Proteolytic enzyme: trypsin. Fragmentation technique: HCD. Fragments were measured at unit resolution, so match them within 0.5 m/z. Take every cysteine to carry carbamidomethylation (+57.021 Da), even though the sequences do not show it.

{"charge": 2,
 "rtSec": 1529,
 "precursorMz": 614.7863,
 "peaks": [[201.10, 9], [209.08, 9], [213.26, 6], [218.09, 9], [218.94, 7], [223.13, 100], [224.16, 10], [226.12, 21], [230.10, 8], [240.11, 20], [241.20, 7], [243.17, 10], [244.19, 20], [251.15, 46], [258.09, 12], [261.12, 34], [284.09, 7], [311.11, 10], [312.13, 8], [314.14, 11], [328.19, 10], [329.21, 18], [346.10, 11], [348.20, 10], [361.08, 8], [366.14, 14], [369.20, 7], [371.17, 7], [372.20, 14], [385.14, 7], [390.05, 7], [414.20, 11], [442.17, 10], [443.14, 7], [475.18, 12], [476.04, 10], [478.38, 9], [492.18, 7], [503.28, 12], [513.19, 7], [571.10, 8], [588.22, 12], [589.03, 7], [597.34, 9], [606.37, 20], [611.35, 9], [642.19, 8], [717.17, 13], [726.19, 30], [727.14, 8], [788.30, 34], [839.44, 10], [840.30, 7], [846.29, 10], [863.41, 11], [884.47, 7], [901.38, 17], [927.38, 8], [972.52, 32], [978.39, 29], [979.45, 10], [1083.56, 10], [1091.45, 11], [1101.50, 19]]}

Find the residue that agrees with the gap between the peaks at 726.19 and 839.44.
The gap amounts to 113.25; the matching residue is leucine or isoleucine (L/I) at residue mass 113.08.

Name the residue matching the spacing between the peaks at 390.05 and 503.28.
Spacing 113.23 -> leucine or isoleucine (L/I), residue mass 113.08.

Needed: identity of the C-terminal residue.
Lysine (K).

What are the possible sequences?
  HIDMNDLENK, 99%

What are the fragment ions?
223.13 = a2, 243.17 = y2-H2O, 251.15 = b2, 261.12 = y2, 348.20 = b3-H2O, 366.14 = b3, 372.20 = y3-H2O, 390.05 = y3, 503.28 = y4, 611.35 = b5, 726.19 = b6, 727.14 = b6 13C, 839.44 = b7, 840.30 = b7 13C, 863.41 = y7, 978.39 = y8, 979.45 = y8 13C, 1091.45 = y9

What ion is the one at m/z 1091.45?
For m/z 1091.45, the assignment is y9: the last 9 residues (IDMNDLENK), charge 1+.

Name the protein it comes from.
8-amino-7-oxononanoate synthase 2 (bioF, P53556), residues 152 to 161.

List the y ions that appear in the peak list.
y2, y3, y4, y7, y8 and y9.

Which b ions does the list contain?
b2, b3, b5, b6 and b7.